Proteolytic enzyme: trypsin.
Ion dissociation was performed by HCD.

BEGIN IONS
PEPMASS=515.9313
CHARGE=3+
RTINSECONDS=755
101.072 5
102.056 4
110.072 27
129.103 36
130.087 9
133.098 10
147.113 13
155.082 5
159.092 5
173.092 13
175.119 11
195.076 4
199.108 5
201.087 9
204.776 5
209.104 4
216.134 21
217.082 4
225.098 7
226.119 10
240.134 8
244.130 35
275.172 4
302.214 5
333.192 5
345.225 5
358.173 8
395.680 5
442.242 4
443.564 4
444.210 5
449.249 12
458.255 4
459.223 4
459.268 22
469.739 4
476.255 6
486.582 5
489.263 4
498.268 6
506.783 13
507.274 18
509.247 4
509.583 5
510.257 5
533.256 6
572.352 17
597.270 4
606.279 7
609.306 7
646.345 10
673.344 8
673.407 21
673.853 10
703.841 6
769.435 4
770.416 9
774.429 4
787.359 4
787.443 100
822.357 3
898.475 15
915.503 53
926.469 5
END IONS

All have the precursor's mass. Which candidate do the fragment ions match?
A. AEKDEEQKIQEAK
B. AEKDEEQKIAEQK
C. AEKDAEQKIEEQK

C

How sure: high, 99%
Labelled peaks: 101.072 immonium Q, 102.056 immonium E, 129.103 y1-H2O, 130.087 y1-NH3, 147.113 y1, 173.092 a2, 201.087 b2, 275.172 y2, 444.210 b4, 498.268 b9-H2O++, 507.274 b9++, 510.257 precursor-NH3+++, 533.256 y4, 609.306 y10++, 646.345 y5, 673.344 y11++, 774.429 y6